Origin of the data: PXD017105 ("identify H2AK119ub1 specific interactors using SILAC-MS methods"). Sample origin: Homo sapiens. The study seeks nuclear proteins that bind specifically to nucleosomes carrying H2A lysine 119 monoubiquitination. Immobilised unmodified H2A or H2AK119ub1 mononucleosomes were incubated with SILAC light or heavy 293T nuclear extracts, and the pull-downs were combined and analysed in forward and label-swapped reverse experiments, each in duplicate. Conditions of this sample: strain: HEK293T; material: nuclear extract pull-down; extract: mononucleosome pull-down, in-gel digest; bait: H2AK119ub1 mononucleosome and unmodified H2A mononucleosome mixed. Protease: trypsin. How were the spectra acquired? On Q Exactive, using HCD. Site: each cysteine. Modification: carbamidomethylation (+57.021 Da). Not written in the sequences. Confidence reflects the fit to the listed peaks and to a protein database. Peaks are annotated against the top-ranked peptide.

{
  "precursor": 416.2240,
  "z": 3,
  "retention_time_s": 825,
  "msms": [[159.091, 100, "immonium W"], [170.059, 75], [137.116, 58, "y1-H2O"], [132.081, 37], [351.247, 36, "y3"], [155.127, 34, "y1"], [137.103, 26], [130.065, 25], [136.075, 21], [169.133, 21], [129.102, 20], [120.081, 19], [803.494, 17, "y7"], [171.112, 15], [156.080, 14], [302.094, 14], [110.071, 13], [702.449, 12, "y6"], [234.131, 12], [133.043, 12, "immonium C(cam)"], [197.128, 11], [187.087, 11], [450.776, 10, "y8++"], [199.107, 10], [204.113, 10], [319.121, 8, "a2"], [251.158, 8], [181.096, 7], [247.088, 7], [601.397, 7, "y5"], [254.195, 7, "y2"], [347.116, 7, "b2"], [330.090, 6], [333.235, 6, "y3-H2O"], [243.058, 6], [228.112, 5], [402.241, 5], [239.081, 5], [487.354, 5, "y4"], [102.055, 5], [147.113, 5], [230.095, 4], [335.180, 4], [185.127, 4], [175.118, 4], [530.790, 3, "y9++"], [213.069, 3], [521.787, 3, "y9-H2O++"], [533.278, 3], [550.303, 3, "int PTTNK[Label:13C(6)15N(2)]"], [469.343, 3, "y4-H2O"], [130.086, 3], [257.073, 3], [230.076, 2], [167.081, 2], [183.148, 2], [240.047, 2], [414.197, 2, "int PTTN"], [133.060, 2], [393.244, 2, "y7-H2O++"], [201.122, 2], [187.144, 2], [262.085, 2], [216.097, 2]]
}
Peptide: WCPTTNK[Label:13C(6)15N(2)]PVK[Label:13C(6)15N(2)] [99%]
PTMs: a heavy SILAC label on K7 and a heavy SILAC label on K10
Formula: C43[13C]12H87N11[15N]4O15S
Error: -0.7 ppm
Cleavages seen: 9 of 9
Species: Homo sapiens
Neutral mass: 1245.650 Da